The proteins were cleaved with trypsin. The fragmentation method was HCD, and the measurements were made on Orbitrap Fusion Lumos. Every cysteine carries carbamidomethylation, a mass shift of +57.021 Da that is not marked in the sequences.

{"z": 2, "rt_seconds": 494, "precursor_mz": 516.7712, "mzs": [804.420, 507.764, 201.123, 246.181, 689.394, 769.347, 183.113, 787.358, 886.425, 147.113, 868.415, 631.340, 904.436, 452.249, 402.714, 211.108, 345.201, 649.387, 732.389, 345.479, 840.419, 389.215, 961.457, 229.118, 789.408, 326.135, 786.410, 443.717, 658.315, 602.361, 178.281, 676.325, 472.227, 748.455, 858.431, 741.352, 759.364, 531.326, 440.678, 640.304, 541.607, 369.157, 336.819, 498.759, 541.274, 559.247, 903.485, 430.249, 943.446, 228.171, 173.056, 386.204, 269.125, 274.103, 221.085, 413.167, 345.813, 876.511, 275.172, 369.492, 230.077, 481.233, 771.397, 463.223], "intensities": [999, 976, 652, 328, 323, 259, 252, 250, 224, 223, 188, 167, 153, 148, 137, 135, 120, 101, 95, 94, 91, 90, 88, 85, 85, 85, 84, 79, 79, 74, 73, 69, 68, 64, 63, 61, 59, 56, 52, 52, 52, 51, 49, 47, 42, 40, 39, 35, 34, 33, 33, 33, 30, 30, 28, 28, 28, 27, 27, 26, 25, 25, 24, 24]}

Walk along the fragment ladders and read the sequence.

Precursor (2+) at m/z 516.7712: neutral mass 1031.528 Da.

Series: y; read from: C-terminus; start: water plus a proton (19.018):
y1 147.113: +128.095 = K
y2 246.181: +99.068 = V
y4 531.326: +285.145 = tentatively E + R, or V + W, order unknown
y5 602.361: +71.035 = A
y6 689.394: +87.033 = S
y7 804.420: +115.026 = D
y8 903.485: +99.065 = V
From the last y ion to the whole peptide (MH+): 129.05 = E

Reading the b ions from the N-terminus, with a proton (1.007) as the start:
b2 229.118: +228.111 = tentatively D + L/I, or E + V, or M + P, order unknown
b? 658.315: +429.197 = an unread stretch
b? 787.358: +129.043 = E
b? 886.425: +99.067 = V
From the end of the b ladder to the whole peptide (MH+, less water): 128.10 = K

From b 658.315, y 531.326 and the neutral mass: 156.10 = R

The matched peptide reads EVDSAREVK and has a calculated mass of 1031.525 Da.

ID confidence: near certain
Ion assignments: 147.113 y1 | 201.123 a2 | 211.108 b2-18 | 228.171 y2-18 | 229.118 b2 | 246.181 y2 | 274.103 int. DSA | 326.135 b3-18 | 345.201 y6^2 | 402.714 y7^2 | 413.167 b4-18 | 443.717 b8^2 | 452.249 y8^2 | 507.764 p-18^2 | 531.326 y4 | 602.361 y5 | 640.304 b6-18 | 658.315 b6 | 689.394 y6 | 759.364 a7 | 769.347 b7-18 | 786.410 y7-18 | 787.358 b7 | 804.420 y7 | 858.431 a8 | 868.415 b8-18 | 886.425 b8 | 903.485 y8